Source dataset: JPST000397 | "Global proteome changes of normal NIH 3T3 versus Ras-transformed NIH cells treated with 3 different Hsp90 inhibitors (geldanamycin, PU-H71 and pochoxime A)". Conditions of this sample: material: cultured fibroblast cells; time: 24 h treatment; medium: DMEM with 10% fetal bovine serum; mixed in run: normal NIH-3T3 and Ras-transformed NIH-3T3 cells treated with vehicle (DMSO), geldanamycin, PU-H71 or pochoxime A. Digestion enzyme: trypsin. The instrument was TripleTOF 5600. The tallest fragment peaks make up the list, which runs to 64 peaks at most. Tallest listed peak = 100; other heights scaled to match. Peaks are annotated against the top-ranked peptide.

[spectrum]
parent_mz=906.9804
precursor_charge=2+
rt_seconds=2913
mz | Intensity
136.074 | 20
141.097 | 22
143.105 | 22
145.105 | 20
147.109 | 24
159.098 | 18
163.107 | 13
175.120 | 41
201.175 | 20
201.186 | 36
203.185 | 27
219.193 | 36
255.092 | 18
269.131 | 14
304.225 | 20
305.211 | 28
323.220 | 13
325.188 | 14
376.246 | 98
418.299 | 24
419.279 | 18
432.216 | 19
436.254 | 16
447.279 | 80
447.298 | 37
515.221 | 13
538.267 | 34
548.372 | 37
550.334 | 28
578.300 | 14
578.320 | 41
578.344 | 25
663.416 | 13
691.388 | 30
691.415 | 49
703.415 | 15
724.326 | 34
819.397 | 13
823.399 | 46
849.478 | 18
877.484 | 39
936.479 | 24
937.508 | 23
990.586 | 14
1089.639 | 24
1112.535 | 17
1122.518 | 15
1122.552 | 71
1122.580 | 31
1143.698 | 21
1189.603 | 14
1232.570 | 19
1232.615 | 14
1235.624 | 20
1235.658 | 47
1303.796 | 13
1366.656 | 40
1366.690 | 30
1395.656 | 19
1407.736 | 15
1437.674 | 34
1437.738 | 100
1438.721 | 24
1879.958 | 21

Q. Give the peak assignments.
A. 175.120: y1, 538.267: y4, 724.326: y6, 823.399: y7, 936.479: y8, 1122.552: y9, 1235.658: y10, 1366.690: y11, 1437.738: y12, 376.246: b1, 447.279: b2, 578.320: b3, 691.415: b4, 877.484: b5, 990.586: b6, 1089.639: b7, 550.334: a3, 663.416: a4, 136.074: Y immonium, 305.211: tag ion

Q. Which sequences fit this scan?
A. (itraq8)-AAMIWIVGEYAER
Probability: 0.99

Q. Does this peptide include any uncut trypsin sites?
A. Zero missed sites.